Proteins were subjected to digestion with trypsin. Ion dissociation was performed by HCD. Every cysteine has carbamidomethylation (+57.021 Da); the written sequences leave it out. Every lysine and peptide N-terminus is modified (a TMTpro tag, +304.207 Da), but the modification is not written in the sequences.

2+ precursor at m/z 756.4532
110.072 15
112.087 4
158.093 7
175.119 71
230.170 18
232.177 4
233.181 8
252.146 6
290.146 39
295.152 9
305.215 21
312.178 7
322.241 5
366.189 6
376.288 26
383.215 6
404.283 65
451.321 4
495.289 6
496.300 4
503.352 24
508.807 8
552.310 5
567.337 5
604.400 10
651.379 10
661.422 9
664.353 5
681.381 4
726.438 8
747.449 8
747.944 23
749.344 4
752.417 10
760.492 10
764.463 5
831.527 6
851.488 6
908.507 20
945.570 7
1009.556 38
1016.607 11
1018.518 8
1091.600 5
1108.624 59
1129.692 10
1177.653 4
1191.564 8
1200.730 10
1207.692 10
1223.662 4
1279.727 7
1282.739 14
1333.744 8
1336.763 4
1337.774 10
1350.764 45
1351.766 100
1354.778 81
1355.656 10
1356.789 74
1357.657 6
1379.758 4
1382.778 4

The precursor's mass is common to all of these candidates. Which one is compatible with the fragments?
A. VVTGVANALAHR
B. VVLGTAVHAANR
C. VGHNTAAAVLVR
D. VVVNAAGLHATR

Chosen: A (VVTGVANALAHR). b and y ion matches: 21 for A, 6 for B, 4 for C and 6 for D.

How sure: near certain
Interpreted peaks: y1 +R (175.119), y2 +H (312.178), y3 +A (383.215), y4 +L (496.300), y5 +A (567.337), y6 +N (681.381), y7 +A (752.417), y8 +V (851.488), y9 +G (908.507), y10 +T (1009.556), y11 +V (1108.624), b1 +V (404.283), b2 +V (503.352), b3 +T (604.400), b4 +G (661.422), b5 +V (760.492), b6 +A (831.527), b7 +N (945.570), b8 +A (1016.607), b9 +L (1129.692), b10 +A (1200.730), y1-NH3 (158.093), y2-NH3 (295.152), y3-NH3 (366.189), y6-NH3 (664.353), y11-NH3 (1091.600), a1 (376.288), p-H2O^2+ (747.449), p-NH3^2+ (747.944), imm H (110.072), imm R-NH3 (112.087), whole tag (305.215)